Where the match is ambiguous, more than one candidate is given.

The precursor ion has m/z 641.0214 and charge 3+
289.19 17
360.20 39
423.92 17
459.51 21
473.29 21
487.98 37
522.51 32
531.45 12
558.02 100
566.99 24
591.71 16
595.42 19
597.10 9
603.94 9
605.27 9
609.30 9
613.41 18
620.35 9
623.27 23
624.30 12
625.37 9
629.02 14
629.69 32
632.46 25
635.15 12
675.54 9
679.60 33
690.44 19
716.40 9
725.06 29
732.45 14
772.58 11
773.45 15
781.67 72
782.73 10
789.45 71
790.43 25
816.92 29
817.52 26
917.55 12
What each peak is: 289.19 is y2 +NR | 360.20 is y3 +A | 473.29 is y4 +L | 732.45 is y6 +C(+57.02)V | 789.45 is y7 +G | 690.44 is b4 | 917.55 is b7 +VGA | 487.98 is b8++ +G | 531.45 is b9++ +S | 595.42 is b11++ +AG | 675.54 is b12++ +C(+57.02) | 725.06 is b13++ +V | 781.67 is b14++ +L | 816.92 is b15++ +A | 522.51 is b9-H2O++ | 558.02 is b10-H2O++ or y12-H2O++ | 566.99 is b10++ or y12++ | 635.15 is p-H2O+++ | 790.43 is y7 13C
Top candidate: (+229.16)-TFIVVGAGSAGC(+57.02)VLANR (firm)
Modified residues: a TMT 6/10/11-plex tag on the N-terminus and carbamidomethylation on C12 | Precursor error: -1.6 ppm | Bonds covered: 10 of 16 | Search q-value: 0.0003 | Taxon: Rattus norvegicus | Measured neutral mass: 1920.042 Da | Cleavage: one end was not made by the enzyme | Order not fixed by the main ion series: T1-V4, V5-A7, N16-R17

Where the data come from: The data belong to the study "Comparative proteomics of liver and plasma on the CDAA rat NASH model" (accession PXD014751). Sample: Rattus norvegicus. Rats were fed a choline-deficient L-amino acid-defined (CDAA) diet with cholesterol to induce NASH or a choline-supplemented (CSAA) control diet, and liver and plasma were profiled by TMT proteomics at 12 weeks to find fibrosis-predictive plasma biomarkers. Healthy and diseased animals were distributed equally across TMT plexes, and the results were integrated with liver RNA-Seq and histology. Sample conditions: strain: Han Wistar (RjHan:WI); time: 12 weeks on diet; diet: CDAA and CSAA animals mixed in one TMT plex. Proteolytic enzyme: trypsin. Acquisition details: instrument Orbitrap Fusion Lumos, fragmentation CID. The fragment scans are low resolution (about ±0.5 m/z).